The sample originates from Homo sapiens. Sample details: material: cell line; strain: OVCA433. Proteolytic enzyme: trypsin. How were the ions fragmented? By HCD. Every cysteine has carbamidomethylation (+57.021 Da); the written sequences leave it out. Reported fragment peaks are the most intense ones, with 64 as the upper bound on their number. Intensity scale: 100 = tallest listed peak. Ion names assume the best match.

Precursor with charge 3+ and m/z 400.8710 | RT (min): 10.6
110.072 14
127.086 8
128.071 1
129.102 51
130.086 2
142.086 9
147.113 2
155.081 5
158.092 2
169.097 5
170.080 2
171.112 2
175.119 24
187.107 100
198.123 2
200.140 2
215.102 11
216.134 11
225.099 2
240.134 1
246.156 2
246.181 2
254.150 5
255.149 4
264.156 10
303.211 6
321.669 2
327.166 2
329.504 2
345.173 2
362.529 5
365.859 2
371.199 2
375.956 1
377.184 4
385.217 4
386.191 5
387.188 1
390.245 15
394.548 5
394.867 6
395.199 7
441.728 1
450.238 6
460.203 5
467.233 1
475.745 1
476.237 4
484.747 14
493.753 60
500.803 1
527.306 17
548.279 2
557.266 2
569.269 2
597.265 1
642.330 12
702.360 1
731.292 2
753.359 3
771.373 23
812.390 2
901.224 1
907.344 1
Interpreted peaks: 187.11 a2 | 493.75 y8 2+ | 175.12 y1 | 771.37 y6 | 527.31 y4 | 390.25 y3 | 110.07 immonium H | 484.75 y8-H2O 2+ | 642.33 y5 | 215.10 b2 | 216.13 internal-SK | 264.16 y4 2+ | 395.20 precursor-H2O 3+ iso1 | 450.24 y7 2+ | 303.21 y2 | 394.87 precursor-H2O 3+ | 362.53 y9 3+ | 386.19 y6 2+ | 460.20 internal-SKED | 377.18 y6-H2O 2+ | 255.15 y4-H2O 2+ | 753.36 y6-H2O | 198.12 internal-SK-H2O | 225.10 internal-HS | 158.09 y1-NH3 | 329.50 y8 3+ | 321.67 y5 2+ | 441.73 y7-NH3 2+
Proposed sequence: DVSKEDHSKR (near certain)
Share of listed intensity explained: 73%
Cleavages seen: 9 of 9
Observed mass: 1199.591 Da